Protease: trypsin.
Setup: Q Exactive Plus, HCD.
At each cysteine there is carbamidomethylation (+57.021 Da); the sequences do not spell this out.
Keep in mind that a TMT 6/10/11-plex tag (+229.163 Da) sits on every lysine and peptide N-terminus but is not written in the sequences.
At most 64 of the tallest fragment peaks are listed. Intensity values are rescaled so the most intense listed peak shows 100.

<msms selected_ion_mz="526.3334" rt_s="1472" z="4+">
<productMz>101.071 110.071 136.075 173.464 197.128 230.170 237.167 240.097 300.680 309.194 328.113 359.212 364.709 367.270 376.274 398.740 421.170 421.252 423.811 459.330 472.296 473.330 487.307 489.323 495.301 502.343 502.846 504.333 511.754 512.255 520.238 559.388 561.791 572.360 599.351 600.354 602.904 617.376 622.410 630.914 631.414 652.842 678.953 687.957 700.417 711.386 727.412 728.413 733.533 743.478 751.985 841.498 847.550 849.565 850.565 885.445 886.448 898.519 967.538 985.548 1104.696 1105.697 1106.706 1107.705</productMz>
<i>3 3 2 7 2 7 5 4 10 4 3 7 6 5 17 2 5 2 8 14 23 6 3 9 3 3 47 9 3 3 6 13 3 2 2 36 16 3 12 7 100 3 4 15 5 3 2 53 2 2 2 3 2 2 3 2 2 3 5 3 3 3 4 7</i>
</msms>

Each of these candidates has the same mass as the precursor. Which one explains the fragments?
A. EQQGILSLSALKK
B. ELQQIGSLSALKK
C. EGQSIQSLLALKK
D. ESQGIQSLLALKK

It is B, ELQQIGSLSALKK.

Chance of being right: 99%
Peaks accounted for: 376.274 (y(1)), 733.533 (y(2)), 367.270 (y(2)(2+)), 423.811 (y(3)(2+)), 459.330 (y(4)(2+)), 502.846 (y(5)(2+)), 559.388 (y(6)(2+)), 602.904 (y(7)(2+)), 631.414 (y(8)(2+)), 687.957 (y(9)(2+)), 751.985 (y(10)(2+)), 359.212 (b(1)), 472.296 (b(2)), 600.354 (b(3)), 728.413 (b(4)), 841.498 (b(5)), 898.519 (b(6)), 985.548 (b(7)), 622.410 (y(8)-H2O(2+)), 678.953 (y(9)-H2O(2+)), 743.478 (y(10)-NH3(2+)), 711.386 (b(4)-NH3), 967.538 (b(7)-H2O), 572.360 (a(3)), 700.417 (a(4)), 101.071 (imm(Q)), 230.170 (whole tag)